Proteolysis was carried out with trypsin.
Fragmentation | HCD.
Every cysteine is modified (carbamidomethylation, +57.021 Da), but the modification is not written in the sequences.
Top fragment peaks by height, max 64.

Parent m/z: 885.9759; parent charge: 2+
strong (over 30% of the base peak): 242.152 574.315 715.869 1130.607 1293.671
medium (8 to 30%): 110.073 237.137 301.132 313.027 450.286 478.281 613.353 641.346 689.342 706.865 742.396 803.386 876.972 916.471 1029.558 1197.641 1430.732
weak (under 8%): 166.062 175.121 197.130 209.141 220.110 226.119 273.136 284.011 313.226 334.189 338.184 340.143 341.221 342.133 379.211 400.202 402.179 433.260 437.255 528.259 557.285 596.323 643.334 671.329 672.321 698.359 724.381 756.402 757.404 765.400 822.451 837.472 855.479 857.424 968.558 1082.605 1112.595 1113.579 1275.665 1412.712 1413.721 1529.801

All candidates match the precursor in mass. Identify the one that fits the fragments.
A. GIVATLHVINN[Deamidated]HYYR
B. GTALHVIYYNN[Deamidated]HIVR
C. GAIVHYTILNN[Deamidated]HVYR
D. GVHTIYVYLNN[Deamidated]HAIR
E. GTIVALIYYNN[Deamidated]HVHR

The answer is GAIVHYTILNN[Deamidated]HVYR, option C. Match counts for b and y ions: 5 for A, 3 for B, 23 for C, 3 for D and 1 for E.

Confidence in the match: confident
Interpreted peaks: 574.315 -> y(4) | 1293.671 -> y(10) | 1130.607 -> y(9) | 242.152 -> b(3) | 715.869 -> y(11)++ | 478.281 -> b(5) | 1430.732 -> y(11) | 641.346 -> b(6) | 916.471 -> y(7) | 450.286 -> a(5) | 110.073 -> Imm-H | 803.386 -> y(6) | 301.132 -> int. HY | 1029.558 -> y(8) | 876.972 -> precursor-H2O++ | 689.342 -> y(5) | 742.396 -> b(7) | 706.865 -> y(11)-H2O++ | 1197.641 -> b(11) | 237.137 -> int. VH | 613.353 -> a(6) | 855.479 -> b(8) | 837.472 -> b(8)-H2O | 765.400 -> y(12)++ | 341.221 -> b(4) | 175.121 -> y(1) | 338.184 -> y(2) | 273.136 -> int. HY-CO | 968.558 -> b(9) | 724.381 -> b(7)-H2O | 400.202 -> int. VHY | 1275.665 -> y(10)-H2O | 437.255 -> y(3) | 1112.595 -> y(9)-H2O | 1113.579 -> y(9)-NH3 | 1082.605 -> b(10) | 1413.721 -> y(11)-H2O isotope | 209.141 -> int. VH-CO | 402.179 -> int. HYT | 1529.801 -> y(12) | 313.226 -> a(4) | 1412.712 -> y(11)-H2O | 756.402 -> y(12)-H2O++ | 672.321 -> y(5)-NH3 | 557.285 -> y(4)-NH3